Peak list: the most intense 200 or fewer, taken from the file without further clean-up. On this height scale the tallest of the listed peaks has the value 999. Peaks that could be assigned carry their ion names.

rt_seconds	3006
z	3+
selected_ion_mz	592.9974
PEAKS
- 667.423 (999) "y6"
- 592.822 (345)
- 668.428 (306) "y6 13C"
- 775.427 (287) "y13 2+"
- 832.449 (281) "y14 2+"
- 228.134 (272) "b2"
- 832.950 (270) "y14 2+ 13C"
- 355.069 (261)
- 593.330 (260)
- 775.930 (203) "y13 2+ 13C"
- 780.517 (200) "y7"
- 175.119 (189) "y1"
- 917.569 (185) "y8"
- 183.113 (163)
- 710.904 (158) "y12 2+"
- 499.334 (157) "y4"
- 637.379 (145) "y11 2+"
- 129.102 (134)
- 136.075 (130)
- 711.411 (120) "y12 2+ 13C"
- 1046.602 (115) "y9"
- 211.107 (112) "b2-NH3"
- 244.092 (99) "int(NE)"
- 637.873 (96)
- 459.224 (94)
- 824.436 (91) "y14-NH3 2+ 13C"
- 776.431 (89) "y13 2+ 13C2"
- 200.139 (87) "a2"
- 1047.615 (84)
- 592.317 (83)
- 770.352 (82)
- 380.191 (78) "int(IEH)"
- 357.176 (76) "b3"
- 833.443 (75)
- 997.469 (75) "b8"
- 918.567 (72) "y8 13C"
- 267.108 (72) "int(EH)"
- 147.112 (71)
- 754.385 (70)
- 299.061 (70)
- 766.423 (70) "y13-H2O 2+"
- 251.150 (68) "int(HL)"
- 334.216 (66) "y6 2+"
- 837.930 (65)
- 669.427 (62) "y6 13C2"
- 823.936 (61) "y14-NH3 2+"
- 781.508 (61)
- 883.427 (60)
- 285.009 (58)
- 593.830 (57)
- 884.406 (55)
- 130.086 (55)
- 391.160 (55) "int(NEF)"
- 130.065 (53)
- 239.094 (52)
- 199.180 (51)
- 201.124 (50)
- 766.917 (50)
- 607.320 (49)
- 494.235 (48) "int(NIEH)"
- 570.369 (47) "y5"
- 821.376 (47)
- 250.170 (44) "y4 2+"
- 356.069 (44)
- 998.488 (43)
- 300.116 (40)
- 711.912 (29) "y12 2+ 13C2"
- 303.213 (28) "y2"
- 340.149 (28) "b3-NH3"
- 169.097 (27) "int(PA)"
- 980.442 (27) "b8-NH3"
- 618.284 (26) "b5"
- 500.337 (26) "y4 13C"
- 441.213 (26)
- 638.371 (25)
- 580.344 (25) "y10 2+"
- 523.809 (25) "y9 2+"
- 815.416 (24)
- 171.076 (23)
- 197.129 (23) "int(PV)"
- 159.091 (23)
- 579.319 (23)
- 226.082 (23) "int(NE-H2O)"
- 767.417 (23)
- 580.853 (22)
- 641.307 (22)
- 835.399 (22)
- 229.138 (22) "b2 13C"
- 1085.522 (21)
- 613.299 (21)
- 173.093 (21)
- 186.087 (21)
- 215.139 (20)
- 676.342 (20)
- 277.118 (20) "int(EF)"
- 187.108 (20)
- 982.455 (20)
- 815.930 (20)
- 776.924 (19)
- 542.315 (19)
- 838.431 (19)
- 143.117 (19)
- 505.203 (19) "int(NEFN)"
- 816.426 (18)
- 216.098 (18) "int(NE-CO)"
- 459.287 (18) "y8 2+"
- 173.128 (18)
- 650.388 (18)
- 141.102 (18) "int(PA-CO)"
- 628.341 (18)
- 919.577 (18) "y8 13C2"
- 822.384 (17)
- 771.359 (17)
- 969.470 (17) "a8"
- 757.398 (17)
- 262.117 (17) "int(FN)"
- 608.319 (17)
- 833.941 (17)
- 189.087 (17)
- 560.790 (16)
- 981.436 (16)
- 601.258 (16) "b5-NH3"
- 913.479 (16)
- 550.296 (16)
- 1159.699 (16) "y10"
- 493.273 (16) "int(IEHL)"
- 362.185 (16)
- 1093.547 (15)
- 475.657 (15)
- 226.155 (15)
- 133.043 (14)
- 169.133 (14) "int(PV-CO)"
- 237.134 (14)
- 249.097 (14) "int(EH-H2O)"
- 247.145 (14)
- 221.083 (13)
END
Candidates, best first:
  LNEFNIEHLPAPVKR, 99%
Modified residues: none
Molecular formula: C81H129N23O22
Mass error: +1.2 ppm
Explained intensity: 61%
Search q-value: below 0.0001
Precursor neutral mass: 1775.970 Da

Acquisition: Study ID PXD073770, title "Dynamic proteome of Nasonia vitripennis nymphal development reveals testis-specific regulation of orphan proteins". This sample is of Nasonia vitripennis origin. Digestion of the proteins employed trypsin. Data were collected on Q Exactive HF.